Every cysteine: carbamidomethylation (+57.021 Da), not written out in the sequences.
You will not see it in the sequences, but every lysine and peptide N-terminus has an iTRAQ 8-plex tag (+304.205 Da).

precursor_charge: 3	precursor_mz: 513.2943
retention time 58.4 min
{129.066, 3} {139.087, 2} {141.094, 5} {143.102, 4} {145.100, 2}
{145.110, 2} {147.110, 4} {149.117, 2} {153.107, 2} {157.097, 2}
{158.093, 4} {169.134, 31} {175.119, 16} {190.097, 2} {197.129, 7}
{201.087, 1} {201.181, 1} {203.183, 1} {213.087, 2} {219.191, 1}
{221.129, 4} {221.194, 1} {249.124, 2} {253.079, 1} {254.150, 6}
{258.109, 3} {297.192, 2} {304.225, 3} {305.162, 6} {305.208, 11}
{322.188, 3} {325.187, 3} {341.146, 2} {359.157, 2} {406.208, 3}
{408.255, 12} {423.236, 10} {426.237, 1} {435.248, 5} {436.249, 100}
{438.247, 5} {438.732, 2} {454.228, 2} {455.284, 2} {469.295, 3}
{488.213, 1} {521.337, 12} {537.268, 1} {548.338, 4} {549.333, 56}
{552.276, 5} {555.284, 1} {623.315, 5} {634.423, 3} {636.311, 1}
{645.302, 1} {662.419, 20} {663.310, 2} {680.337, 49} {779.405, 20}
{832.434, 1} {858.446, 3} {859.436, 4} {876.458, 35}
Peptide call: MILPVGAETFR
Estimated confidence: near certain, 99%
Runners-up: -
Mods: only the fixed ones | Chemical formula: C63[13C]7H116N17[15N]O18S | Mass error: -2.0 ppm | Backbone bonds with an ion: 10 of 10 | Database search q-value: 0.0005 | Protein: phosphopyruvate hydratase (ENO1, A0A0B8RSY9) | Taxon: Sus scrofa | Precursor neutral mass: 1536.861 Da | Stretches of unproven order: none
Ions assigned: 129.066 (internal-GA); 157.097 (internal-VG); 158.093 (y1-NH3); 169.134 (internal-PV-CO); 175.119 (y1); 197.129 (internal-PV); 201.087 (internal-AE); 221.129 (internal-TF-CO); 249.124 (internal-TF); 254.150 (internal-PVG); 258.109 (internal-GAE); 305.162 (y2-NH3); 322.188 (y2); 325.187 (internal-PVGA); 359.157 (internal-GAET); 406.208 (y3-NH3); 408.255 (a1); 423.236 (y3); 436.249 (b1); 438.732 (y8²⁺); 454.228 (internal-PVGAE); 521.337 (a2); 549.333 (b2); 552.276 (y4); 623.315 (y5); 634.423 (a3); 662.419 (b3); 663.310 (y6-NH3); 680.337 (y6); 779.405 (y7); 858.446 (y8-H2O); 859.436 (y8-NH3); 876.458 (y8)

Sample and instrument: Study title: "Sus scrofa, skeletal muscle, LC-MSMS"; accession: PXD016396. Source organism: Sus scrofa domesticus. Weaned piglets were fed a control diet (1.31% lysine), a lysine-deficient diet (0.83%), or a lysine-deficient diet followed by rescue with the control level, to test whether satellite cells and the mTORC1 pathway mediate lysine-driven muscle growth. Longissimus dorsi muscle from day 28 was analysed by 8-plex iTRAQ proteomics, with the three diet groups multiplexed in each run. Sample conditions: run type: fraction series; strain: Duroc x Landrace x Large White crossbred; material: longissimus dorsi skeletal muscle; multiplexed diets: control (1.31% lysine), lysine deficiency (0.83% lysine), lysine rescue, pooled reference; fraction: 10. The protein sample was treated with trypsin for digestion. The instrument was Orbitrap Fusion, and the fragmentation method was HCD.